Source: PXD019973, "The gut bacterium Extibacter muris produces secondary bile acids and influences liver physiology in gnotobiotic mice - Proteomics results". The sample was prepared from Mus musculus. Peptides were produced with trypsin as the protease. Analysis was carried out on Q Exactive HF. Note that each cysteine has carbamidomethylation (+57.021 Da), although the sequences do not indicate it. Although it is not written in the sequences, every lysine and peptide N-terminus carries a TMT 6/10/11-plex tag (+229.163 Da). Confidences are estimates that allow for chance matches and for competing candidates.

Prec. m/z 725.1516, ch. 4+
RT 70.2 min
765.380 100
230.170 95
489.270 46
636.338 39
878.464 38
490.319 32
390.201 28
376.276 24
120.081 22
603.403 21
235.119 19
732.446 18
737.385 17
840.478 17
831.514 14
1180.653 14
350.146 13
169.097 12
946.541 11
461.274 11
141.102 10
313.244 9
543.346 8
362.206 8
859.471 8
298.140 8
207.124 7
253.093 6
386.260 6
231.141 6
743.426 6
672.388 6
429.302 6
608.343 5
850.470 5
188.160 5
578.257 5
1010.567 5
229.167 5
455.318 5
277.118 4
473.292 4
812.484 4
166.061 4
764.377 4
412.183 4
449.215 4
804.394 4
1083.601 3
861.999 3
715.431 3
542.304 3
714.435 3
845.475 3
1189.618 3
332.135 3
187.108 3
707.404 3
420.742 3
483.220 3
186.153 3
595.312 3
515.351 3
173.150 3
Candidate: CVFELPAENAKPHDVEINK
Reliability: 0.99
Monoisotopic mass: 2896.5725 Da | Precursor error: +1.6 ppm | Cleavages seen: 14 of 18 | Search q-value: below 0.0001 | From protein: Vesicle-associated membrane protein-associated protein B (Vapb, Q9QY76) | Measured neutral mass: 2896.577 Da
Peak labels:
376.276 y1
490.319 y2
603.403 y3
732.446 y4
831.514 y5
946.541 y6
1083.601 y7
542.304 y7(2+)
1180.653 y8
861.999 y11(2+)
1010.567 y14(2+)
390.201 b1
489.270 b2
636.338 b3
765.380 b4
878.464 b5
859.471 b11(2+)
473.292 y2-NH3
714.435 y4-H2O
850.470 b11-H2O(2+)
362.206 a1
461.274 a2
608.343 a3
737.385 a4
141.102 internal-PA-CO
169.097 internal-PA
207.124 internal-PH-CO
235.119 internal-PH
253.093 internal-HD
277.118 internal-FE
298.140 internal-PAE
350.146 internal-PHD
412.183 internal-PAEN
429.302 internal-AK
449.215 internal-PHDV
455.318 internal-KP
483.220 internal-PAENA
543.346 internal-NAK
578.257 internal-PHDVE
672.388 internal-ENAK
707.404 internal-KPHD
840.478 internal-PAENAK
120.081 Imm-F
230.170 tag ion